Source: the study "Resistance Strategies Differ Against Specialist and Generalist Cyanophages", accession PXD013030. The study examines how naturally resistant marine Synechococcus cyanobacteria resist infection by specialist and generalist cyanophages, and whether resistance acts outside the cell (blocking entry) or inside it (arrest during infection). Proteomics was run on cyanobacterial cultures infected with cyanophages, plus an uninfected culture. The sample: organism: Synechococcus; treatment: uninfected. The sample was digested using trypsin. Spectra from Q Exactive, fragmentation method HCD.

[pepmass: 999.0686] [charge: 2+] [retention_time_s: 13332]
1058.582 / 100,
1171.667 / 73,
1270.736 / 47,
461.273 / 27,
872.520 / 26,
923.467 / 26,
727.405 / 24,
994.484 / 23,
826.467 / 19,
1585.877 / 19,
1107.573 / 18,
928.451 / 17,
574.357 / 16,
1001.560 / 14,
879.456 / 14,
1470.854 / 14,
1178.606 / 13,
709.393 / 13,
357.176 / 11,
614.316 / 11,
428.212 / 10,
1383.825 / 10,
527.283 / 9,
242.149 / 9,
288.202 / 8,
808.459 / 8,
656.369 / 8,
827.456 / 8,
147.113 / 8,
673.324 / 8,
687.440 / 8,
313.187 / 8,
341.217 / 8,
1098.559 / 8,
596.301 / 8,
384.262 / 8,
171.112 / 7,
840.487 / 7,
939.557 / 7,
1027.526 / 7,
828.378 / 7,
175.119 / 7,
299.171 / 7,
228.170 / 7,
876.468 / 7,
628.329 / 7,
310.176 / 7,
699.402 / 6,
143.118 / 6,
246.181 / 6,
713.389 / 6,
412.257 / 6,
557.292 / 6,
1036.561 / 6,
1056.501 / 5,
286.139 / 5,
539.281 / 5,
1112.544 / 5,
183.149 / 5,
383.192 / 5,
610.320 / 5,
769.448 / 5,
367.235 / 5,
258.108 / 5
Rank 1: VAAGLDSLVLGEGQILSQVK (99%)
Mods: none | Elemental formula: C88H153N23O29 | Theoretical neutral mass: 1996.1205 Da | Matched intensity: 68% | Neutral mass: 1996.123 Da | Order not shown by the fragments: V1-A2, G13-Q14, S17-Q18
Labelled peaks: y10 (1058.582); y11 (1171.667); y12 (1270.736); y4 (461.273); y8 (872.520); b8 (727.405); b9 (826.467); y15 (1585.877); y5 (574.357); y9 (1001.560); y14 (1470.854); b8-H2O (709.393); int(AGLD) (357.176); b7 (614.316); int(EGQI) (428.212); y13 (1383.825); b6 (527.283); b3 (242.149); b9-H2O (808.459); y1 (147.113); y6 (687.440); int(AAGL) (313.187); b7-H2O (596.301); a5 (384.262); b2 (171.112); b10 (939.557); b4 (299.171); y2-H2O (228.170); a8 (699.402); a2 (143.118); y2 (246.181); b5 (412.257); int(GLD) (286.139)